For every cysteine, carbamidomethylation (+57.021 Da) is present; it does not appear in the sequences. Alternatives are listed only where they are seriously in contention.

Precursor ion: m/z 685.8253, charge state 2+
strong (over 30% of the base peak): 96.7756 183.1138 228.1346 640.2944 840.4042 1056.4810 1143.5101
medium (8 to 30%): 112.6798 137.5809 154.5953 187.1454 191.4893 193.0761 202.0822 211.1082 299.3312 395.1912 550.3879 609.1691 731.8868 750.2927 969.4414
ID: LNSSETVNSYEK (prob. 90%)
Mods: none
Molecular formula: C57H91N15O24
Error: -0.1 ppm
Explained intensity: 51%
Bonds covered: 5 of 11
Order taken from the database: L1-N2, T6-V7, N8-K12
Labelled peaks: 640.2944 -> y5; 840.4042 -> y7; 969.4414 -> y8; 1056.4810 -> y9; 1143.5101 -> y10; 228.1346 -> b2; 211.1082 -> b2-NH3; 202.0822 -> internal NS

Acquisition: The study's record names Escherichia coli and Bacillus subtilis subsp. subtilis 6051-HGW. Conditions of this sample: strain: ATCC 6051; material: cells; medium: Bacillus minimal medium with glucose; treatment: glucose-2-13C labeling; dose: 0% 13C2 glucose (natural abundance). Protease used: trypsin. Instrument: Q Exactive Plus; fragmentation: HCD.